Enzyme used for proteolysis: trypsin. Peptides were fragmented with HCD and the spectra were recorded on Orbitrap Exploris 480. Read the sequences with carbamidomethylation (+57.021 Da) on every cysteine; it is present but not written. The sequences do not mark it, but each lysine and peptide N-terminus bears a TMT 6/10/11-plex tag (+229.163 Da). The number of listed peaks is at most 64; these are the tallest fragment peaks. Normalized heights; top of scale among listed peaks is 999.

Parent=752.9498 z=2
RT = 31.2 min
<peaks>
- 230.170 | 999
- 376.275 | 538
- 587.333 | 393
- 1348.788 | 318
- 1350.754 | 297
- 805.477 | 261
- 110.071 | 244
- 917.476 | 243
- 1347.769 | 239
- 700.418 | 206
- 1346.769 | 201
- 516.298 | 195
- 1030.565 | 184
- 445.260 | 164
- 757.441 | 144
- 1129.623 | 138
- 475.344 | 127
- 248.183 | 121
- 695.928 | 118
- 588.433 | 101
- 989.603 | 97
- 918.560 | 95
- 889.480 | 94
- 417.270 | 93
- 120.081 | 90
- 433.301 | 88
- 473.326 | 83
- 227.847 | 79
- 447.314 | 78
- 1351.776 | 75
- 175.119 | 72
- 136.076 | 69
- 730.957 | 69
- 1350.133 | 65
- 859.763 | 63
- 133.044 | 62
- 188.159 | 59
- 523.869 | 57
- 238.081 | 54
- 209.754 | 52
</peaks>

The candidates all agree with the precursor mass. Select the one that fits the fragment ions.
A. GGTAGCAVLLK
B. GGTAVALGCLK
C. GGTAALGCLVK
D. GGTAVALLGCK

Choice C, GGTAALGCLVK. The counts of b and y ions that match are 5 for A, 5 for B, 14 for C and 5 for D.

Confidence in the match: near certain
Interpreted peaks:
230.17 intact tag
376.28 y1
587.33 b5
805.48 y5
917.48 b8
700.42 b6
516.30 b4
1030.57 b9
445.26 b3
757.44 b7
1129.62 b10
475.34 y2
588.43 y3
989.60 y7
918.56 y6
889.48 a8
417.27 a3
133.04 imm(C(cam))